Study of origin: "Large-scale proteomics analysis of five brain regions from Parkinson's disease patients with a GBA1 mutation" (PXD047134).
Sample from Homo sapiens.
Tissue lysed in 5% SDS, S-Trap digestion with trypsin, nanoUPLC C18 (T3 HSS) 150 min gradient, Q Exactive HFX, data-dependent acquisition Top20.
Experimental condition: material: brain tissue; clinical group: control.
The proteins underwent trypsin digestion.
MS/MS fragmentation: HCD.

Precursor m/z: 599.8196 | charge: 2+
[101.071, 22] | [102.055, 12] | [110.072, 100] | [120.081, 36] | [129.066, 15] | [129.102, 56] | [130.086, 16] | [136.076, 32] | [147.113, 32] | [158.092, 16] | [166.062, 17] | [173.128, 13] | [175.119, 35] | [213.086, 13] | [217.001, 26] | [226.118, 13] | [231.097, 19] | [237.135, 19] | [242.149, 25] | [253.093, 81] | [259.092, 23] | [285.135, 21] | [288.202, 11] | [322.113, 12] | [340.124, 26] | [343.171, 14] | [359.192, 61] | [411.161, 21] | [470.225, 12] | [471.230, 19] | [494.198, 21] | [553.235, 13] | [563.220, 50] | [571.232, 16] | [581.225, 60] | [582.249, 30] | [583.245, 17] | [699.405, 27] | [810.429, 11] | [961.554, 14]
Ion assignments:
101.071 → Imm-Q
102.055 → a1
129.102 → y1-H2O
130.086 → y1-NH3
147.113 → y1
231.097 → a2
259.092 → b2
359.192 → y3
470.225 → y4-NH3
699.405 → y6
810.429 → y7-NH3
Best match: EELQVIQPDK
Probability: 75%